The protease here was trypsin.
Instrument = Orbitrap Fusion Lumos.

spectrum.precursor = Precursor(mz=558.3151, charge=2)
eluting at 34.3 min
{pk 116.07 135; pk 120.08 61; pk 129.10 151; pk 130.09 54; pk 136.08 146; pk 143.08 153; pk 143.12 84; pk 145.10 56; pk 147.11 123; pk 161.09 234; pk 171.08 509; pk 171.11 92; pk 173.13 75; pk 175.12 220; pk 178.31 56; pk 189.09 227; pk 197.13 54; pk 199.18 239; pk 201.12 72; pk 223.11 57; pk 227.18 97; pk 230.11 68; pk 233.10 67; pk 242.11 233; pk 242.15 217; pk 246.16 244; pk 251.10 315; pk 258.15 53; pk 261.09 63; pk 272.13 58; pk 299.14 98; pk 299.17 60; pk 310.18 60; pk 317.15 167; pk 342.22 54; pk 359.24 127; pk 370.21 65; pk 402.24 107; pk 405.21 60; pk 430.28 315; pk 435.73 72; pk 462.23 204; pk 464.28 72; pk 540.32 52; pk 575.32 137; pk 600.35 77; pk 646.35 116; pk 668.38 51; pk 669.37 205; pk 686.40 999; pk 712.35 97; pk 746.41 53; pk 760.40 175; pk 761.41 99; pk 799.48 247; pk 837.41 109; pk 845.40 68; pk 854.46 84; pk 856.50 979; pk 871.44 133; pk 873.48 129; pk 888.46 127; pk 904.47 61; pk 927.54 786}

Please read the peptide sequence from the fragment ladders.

Charge 2+ and m/z 558.3151 put the neutral mass of the precursor at 1114.616 Da.

y ions: C-terminus first, starting mass water plus a proton (19.018):
y1 175.12: +156.10 = R
y2 246.16: +71.04 = A
y3 359.24: +113.08 = L/I
y4 430.28: +71.04 = A
y6 686.40: +256.12 = perhaps Q + Q
y7 799.48: +113.08 = L/I
y8 856.50: +57.02 = G
y9 927.54: +71.04 = A
Delta (MH+ - last y): 188.08 = a gap, perhaps S + T

b ladder (N-terminus first), start = proton (1.007):
b2 189.09: +188.08 = a gap, perhaps S + T
b(n) 317.15: +128.06 = a gap, perhaps Q, or A + G

Reading, N- to C-terminus: <gap 188.08>AGL<gap 256.12>ALAR (unresolved stretches are given as masses). I and L are not distinguished.

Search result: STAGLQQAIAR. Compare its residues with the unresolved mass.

The gap of 188.08 is ST, calculated 188.080.
The gap of 256.12 is QQ, calculated 256.117.
Whole peptide: calculated 1114.609 Da, measured 1114.616.

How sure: very strong
Matched peaks: y1 = 175.12; y2 = 246.16; y3 = 359.24; y4 = 430.28; y6 = 686.40; y7 = 799.48; y8 = 856.50; y9 = 927.54; y9 2+ = 464.28; b2 = 189.09; b4 = 317.15; y3-NH3 = 342.22; y6-NH3 = 669.37; b2-H2O = 171.08; b3-H2O = 242.11; b4-H2O = 299.14; a2 = 161.09; int(GL-CO) = 143.12; int(GL) = 171.11; int(TAG) = 230.11; int(LQ) = 242.15; int(GLQ) = 299.17; int(LQQ) = 370.21
Looks chimeric with: LLQNALGGNSK/2 at m/z 557.82, with y1 = 147.11; b2 = 227.18; y4 = 405.21; y5 = 462.23; y6 = 575.32; y7 = 646.35; y8 = 760.40; y9 = 888.46